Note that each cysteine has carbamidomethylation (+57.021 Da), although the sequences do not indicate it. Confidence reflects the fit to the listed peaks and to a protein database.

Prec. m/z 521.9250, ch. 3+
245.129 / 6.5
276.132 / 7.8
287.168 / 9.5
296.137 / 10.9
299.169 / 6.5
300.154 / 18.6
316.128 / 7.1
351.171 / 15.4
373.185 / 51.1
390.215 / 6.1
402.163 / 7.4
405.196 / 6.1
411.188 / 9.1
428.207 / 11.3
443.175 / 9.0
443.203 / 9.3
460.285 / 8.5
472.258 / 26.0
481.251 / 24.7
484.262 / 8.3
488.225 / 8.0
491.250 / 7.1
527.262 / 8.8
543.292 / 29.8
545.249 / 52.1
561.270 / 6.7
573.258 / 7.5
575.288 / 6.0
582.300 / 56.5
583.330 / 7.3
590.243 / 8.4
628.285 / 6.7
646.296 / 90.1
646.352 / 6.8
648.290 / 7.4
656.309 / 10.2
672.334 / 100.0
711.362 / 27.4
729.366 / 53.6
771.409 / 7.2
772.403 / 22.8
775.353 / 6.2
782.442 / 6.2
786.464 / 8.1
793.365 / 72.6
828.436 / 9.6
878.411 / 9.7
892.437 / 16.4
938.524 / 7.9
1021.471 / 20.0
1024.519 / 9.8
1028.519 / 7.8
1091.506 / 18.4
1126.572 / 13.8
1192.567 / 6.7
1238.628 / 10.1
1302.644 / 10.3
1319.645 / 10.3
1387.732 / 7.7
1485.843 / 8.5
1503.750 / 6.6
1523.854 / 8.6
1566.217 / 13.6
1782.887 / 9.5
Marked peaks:
y3 +M(ox)GK	351.171
y4 +H	488.225
y5 +G	545.249
y6 +T	646.296
y7 +F	793.365
y8 +V	892.437
y9 +E	1021.471
y12 +QVA	1319.645
b2 +PF	245.129
b3 +Q	373.185
b4 +V	472.258
b5 +A	543.292
b6 +E	672.334
b7 +V	771.409
y5-CH4SO	481.251
y6-CH4SO	582.300
y6-H2O	628.285
y7-CH4SO	729.366
y7-H2O	775.353
y8-CH4SO	828.436
y10-CH4SO	1028.519
internal FQ	276.132
internal TGH	296.137
internal QVA	299.169
internal VAE	300.154
internal FTGH	443.203
Plausible peptides:
1. PFQVAEVFTGHM(ox)GK (prob. 0.99)
PTMs: oxidation on M12
Elemental formula: C71H106N18O20S
Monoisotopic mass: 1562.7551 Da
Precursor error: -1.3 ppm
Share of listed intensity explained: 67%
Measured neutral mass: 1562.753 Da
Peptide ends: one end was not made by the enzyme

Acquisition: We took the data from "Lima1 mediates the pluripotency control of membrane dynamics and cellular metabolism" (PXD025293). Organism(s): Mus musculus. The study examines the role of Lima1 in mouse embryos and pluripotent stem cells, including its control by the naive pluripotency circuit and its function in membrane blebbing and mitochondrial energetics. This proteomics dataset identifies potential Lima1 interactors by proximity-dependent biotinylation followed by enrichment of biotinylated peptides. Conditions of this sample: treatment: proximity-dependent biotinylation of Lima1 interactors; extract: anti-biotin antibody enrichment of biotinylated peptides. Cleavage enzyme: trypsin. Spectrometer: timsTOF Pro. Processing: isotope clusters collapsed and converted to charge 1; other peaks left as measured.